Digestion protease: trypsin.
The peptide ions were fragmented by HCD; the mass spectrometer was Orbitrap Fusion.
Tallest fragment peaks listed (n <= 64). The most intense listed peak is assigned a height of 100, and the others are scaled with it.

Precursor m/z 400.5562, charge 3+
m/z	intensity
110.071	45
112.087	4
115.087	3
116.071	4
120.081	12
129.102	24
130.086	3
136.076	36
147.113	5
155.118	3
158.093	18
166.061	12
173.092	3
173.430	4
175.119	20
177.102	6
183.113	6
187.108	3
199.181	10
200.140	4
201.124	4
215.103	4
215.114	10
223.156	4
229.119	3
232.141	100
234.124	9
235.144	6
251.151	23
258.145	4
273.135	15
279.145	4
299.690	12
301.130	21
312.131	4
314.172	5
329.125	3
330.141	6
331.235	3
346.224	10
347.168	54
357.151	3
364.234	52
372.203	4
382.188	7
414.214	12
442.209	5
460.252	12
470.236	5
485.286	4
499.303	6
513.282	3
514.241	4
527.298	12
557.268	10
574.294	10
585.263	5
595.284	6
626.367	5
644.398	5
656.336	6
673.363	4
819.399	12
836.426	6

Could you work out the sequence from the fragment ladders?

The precursor at m/z 400.5562 with charge 3+ has a neutral mass of 1198.647 Da.

y series read C-terminus first; origin at water plus a proton (19.018):
y1 175.119: +156.101 = R
y2 232.141: +57.022 = G
y3 347.168: +115.027 = D
y4 460.252: +113.084 = L/I
y5 574.294: +114.042 = N
y6 673.363: +99.069 = V
y7 836.426: +163.063 = Y
The last y ion falls 363.23 short of MH+, which corresponds to residues not identified by this step

Starting from a proton (1.007), the b series reads from the N-terminus:
b(n) 364.234: +363.227 = residues not identified by this step
b(n) 527.298: +163.064 = Y
b(n) 626.367: +99.069 = V

The steps fix [363.227 Da]YVNLDGR, where a mass stands for residues that they leave open. Each L may be isoleucine.

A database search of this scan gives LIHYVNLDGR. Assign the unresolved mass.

363.227: LIH, 363.227 by calculation
Whole peptide: calculated 1198.646 Da, measured 1198.647.

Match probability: 0.95
Ion assignments:
175.119: y1
232.141: y2
347.168: y3
460.252: y4
574.294: y5
673.363: y6
836.426: y7
364.234: b3
527.298: b4
626.367: b5
158.093: y1-NH3
215.114: y2-NH3
330.141: y3-NH3
557.268: y5-NH3
656.336: y6-NH3
819.399: y7-NH3
346.224: b3-H2O
199.181: a2
499.303: a4
201.124: int LD-CO
223.156: int IH-CO
229.119: int LD
251.151: int IH
273.135: int HY-CO
301.130: int HY
414.214: int IHY
513.282: int IHYV
514.241: int HYVN
110.071: imm H
112.087: imm R-NH3
136.076: imm Y